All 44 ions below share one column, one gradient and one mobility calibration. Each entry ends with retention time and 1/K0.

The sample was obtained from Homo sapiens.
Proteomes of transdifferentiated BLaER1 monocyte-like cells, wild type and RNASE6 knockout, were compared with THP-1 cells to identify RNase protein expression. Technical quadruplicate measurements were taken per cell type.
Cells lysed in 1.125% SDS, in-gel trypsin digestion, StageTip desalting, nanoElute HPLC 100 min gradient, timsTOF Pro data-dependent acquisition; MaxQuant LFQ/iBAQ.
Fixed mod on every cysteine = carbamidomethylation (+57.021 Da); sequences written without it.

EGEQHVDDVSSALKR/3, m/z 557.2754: 20.1 min, 1/K0 0.834
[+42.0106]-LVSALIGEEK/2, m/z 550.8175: 13.4 min, 1/K0 0.879
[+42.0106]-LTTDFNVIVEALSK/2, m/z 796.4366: 94.3 min, 1/K0 1.039
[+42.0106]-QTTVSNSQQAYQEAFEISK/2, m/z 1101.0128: 65.3 min, 1/K0 1.180
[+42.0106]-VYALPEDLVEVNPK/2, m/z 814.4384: 83.6 min, 1/K0 1.062
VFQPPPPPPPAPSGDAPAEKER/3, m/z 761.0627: 38.3 min, 1/K0 0.887
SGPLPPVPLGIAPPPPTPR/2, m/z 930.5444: 77.4 min, 1/K0 1.107
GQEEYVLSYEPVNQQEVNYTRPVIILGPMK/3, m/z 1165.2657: 82.2 min, 1/K0 1.104
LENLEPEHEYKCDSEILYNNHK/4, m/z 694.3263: 42.3 min, 1/K0 0.915
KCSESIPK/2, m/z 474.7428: 4.6 min, 1/K0 0.812
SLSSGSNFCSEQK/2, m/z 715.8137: 15.4 min, 1/K0 0.976
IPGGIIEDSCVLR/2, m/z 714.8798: 62.2 min, 1/K0 0.981
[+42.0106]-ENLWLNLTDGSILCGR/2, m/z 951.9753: 92.7 min, 1/K0 1.133
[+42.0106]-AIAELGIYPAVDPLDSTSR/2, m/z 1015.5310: 85.7 min, 1/K0 1.190
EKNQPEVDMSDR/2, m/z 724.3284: 10.7 min, 1/K0 0.959
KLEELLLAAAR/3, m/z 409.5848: 59.4 min, 1/K0 0.731
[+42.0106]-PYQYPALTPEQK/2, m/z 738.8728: 44.6 min, 1/K0 0.985
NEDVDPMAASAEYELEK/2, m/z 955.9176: 61.3 min, 1/K0 1.114
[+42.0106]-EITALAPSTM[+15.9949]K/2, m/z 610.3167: 45.4 min, 1/K0 0.899
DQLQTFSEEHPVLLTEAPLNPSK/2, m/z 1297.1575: 75.1 min, 1/K0 1.318
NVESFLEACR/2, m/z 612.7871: 54.0 min, 1/K0 0.917
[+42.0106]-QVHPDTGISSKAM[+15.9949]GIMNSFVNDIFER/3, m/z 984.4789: 89.4 min, 1/K0 0.996
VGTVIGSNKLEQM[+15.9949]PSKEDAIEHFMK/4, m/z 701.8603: 52.0 min, 1/K0 0.933
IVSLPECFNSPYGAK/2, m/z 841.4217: 65.4 min, 1/K0 1.063
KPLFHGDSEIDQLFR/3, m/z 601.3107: 63.5 min, 1/K0 0.836
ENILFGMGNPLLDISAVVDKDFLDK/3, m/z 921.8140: 95.2 min, 1/K0 1.012
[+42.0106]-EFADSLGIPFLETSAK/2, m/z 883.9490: 91.6 min, 1/K0 1.090
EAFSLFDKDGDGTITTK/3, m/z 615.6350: 59.6 min, 1/K0 0.833
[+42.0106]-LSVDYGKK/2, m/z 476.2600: 17.6 min, 1/K0 0.829
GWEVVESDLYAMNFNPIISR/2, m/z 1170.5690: 90.3 min, 1/K0 1.261
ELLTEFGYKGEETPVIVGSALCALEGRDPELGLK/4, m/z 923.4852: 89.1 min, 1/K0 1.138
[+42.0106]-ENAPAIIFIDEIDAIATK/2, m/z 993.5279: 95.4 min, 1/K0 1.188
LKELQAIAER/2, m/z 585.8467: 25.9 min, 1/K0 0.924
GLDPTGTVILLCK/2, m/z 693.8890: 70.7 min, 1/K0 0.971
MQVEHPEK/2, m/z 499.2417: 6.5 min, 1/K0 0.820
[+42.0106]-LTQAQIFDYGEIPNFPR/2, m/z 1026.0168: 86.3 min, 1/K0 1.178
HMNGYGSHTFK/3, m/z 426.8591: 7.5 min, 1/K0 0.745
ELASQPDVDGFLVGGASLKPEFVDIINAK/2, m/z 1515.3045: 88.1 min, 1/K0 1.503
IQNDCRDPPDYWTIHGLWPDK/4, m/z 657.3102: 71.0 min, 1/K0 0.903
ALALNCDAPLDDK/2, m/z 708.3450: 46.0 min, 1/K0 0.984
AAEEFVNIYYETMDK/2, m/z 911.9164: 76.8 min, 1/K0 1.110
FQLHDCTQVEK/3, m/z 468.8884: 20.2 min, 1/K0 0.741
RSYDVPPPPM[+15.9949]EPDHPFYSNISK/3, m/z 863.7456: 49.0 min, 1/K0 0.940
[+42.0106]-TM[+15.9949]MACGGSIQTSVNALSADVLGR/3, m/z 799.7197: 72.1 min, 1/K0 0.926